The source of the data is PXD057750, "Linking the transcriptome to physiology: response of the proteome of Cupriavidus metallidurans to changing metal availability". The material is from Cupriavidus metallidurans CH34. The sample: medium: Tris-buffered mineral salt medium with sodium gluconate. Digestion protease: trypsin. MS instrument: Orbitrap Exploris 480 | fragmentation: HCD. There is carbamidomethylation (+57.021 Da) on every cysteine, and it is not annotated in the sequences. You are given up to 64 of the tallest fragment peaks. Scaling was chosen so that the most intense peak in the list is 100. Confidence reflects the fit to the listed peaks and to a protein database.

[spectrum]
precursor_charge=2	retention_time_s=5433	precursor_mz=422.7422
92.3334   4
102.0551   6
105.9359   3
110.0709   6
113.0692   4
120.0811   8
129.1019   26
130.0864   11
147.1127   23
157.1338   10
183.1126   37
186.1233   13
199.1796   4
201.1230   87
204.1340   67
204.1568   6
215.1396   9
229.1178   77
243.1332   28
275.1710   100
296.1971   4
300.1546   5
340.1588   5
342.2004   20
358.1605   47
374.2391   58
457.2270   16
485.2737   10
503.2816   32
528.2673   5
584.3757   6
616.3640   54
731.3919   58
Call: IDIEVQK
Confidence: 99%
Could also be: -
Modified residues: none
Theoretical neutral mass: 843.4702 Da
Bond coverage: 6 of 6
Residues the ladder does not order: none
What each peak is:
275.1710  y2
201.1230  a2
229.1178  b2
731.3919  y6
374.2391  y3
616.3640  y5
358.1605  int(DIE)
503.2816  y4
243.1332  int(IE)
129.1019  y1-H2O
147.1127  y1
342.2004  b3
457.2270  int(DIEV)
130.0864  y1-NH3
485.2737  y4-H2O
215.1396  int(IE-CO)
102.0551  imm(E)